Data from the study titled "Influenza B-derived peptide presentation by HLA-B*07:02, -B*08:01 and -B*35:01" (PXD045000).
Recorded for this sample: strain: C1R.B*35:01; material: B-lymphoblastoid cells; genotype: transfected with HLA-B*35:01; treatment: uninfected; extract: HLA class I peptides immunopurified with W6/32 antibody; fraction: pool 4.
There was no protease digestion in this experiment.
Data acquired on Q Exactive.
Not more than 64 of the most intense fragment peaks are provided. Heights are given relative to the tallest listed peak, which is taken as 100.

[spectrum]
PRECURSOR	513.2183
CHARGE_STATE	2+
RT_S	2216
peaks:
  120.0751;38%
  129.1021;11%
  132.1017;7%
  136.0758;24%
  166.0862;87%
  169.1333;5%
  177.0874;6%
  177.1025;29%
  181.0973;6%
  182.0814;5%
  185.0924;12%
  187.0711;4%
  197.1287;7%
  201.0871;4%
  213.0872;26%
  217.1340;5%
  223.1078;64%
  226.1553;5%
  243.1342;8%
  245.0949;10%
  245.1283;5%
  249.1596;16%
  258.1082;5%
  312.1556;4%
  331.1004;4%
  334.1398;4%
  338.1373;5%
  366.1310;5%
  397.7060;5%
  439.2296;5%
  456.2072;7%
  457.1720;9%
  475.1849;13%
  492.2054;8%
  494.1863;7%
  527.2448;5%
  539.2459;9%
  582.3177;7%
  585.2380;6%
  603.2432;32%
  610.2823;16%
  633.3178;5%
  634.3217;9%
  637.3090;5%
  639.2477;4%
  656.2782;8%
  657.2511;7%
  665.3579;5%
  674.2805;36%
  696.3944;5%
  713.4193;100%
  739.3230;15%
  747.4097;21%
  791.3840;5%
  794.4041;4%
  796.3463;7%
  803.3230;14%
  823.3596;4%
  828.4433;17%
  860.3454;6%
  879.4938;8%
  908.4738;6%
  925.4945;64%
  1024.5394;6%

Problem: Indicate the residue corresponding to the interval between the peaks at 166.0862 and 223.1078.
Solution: The match is glycine (G): gap 57.0216, residue mass 57.0215.

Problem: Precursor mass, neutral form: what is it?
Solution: The expression (m/z − 1.00728) × 2 evaluates to 1024.422 Da.

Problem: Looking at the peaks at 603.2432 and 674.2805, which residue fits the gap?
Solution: A residue mass of 71.0371, that of alanine (A), matches the observed gap of 71.0373.

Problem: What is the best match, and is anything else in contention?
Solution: M[+15.9949]PTEQAEGF (99%)

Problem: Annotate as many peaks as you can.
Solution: {"y(1)": 166.0862, "y(2)": 223.1078, "b(6)": 674.2805, "b(5)": 603.2432, "b(6)-CH4SO": 610.2823, "b(7)-CH4SO": 739.3230, "b(7)": 803.3230, "b(4)": 475.1849, "b(2)": 245.0949, "b(5)-CH4SO": 539.2459, "b(4)-H2O": 457.1720, "b(8)-CH4SO": 796.3463, "b(6)-NH3": 657.2511, "internal PTEQ": 456.2072, "b(8)": 860.3454, "b(5)-H2O": 585.2380, "b(2)-CH4SO": 181.0973, "internal AEG": 258.1082, "internal PTEQA": 527.2448, "y(3)-H2O": 334.1398}